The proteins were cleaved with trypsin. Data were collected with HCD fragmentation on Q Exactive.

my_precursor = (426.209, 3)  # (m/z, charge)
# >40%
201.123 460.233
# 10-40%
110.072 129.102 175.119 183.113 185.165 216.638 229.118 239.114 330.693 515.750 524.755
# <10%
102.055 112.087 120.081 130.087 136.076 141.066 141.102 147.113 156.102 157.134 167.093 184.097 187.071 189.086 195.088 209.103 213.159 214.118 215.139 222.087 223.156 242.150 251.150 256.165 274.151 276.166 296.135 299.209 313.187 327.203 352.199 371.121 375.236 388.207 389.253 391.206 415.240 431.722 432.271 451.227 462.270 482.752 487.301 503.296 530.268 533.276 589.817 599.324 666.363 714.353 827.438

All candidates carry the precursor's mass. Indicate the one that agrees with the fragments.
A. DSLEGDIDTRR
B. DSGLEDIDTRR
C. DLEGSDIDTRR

It is C, DLEGSDIDTRR.

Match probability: 99%
Peak annotations:
* 102.055 = Imm-E
* 112.087 = Imm-R-NH3
* 175.119 = y_1
* 187.071 = internal EG
* 201.123 = a_2
* 216.638 = y_3++
* 229.118 = b_2
* 274.151 = y_4++
* 330.693 = y_5++
* 388.207 = y_6++
* 415.240 = y_3-NH3
* 431.722 = y_7++
* 432.271 = y_3
* 451.227 = y_8-H2O++
* 460.233 = y_8++
* 515.750 = y_9-H2O++
* 524.755 = y_9++
* 530.268 = y_4-NH3
Another precursor seems to contribute: VLTHIDHSLSR [z=3] - b_2 213.159, y_3 375.236, y_4 462.270, y_5 599.324, y_6 714.353, y_7 827.438